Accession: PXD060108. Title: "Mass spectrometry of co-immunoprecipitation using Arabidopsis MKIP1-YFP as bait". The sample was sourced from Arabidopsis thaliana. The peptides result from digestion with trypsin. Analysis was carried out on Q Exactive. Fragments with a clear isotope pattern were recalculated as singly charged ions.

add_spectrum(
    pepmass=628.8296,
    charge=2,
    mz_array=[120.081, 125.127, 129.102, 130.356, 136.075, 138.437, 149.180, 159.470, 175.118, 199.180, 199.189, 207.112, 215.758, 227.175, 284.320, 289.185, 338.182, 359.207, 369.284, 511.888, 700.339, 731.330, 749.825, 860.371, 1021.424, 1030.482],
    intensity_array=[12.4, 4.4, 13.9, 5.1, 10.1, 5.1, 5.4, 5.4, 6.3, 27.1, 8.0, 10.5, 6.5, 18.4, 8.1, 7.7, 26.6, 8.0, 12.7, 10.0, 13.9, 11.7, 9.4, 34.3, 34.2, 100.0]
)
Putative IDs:
1) LLGLEDEQPSR	99%
Elemental formula: C53H89N15O20
Calculated monoisotopic mass: 1255.6408 Da
Cleavages seen: 5 of 10
Measured neutral mass: 1255.645 Da
Annotation:
mz,ion
175.118,y(1)
359.207,y(3)
731.330,y(6)
860.371,y(7)
1030.482,y(9)
227.175,b(2)
199.180,a(2)